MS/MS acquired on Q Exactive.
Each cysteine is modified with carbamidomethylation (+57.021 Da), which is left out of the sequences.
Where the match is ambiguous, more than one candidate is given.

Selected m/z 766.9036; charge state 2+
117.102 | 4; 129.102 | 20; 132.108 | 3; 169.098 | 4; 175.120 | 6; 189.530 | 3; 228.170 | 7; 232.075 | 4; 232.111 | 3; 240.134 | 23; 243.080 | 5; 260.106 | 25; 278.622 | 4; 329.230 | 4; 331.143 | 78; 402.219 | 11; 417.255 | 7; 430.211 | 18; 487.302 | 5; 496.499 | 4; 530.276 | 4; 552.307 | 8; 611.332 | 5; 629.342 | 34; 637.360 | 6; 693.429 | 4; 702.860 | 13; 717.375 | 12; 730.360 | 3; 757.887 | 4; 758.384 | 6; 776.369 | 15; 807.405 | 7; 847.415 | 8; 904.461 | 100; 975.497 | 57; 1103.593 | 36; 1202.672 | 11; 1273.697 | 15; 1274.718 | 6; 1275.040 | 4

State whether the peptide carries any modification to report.
None.

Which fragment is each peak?
mz,ion
904.46,y8
331.14,b3
975.50,y9
1103.59,y10
629.34,b6
260.11,b2
129.10,y1-H2O
430.21,b4
1273.70,y12
402.22,a4
1202.67,y11
417.26,y3
228.17,internal-VK
807.41,y7
758.38,parent-NH3++
1274.72,y12 13C
611.33,b6-H2O
169.10,internal-AP
232.08,internal-CA
232.11,a2

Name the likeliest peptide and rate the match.
VCAVKAPGFGENRK 0.99

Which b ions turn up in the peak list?
b2, b3, b4 and b6.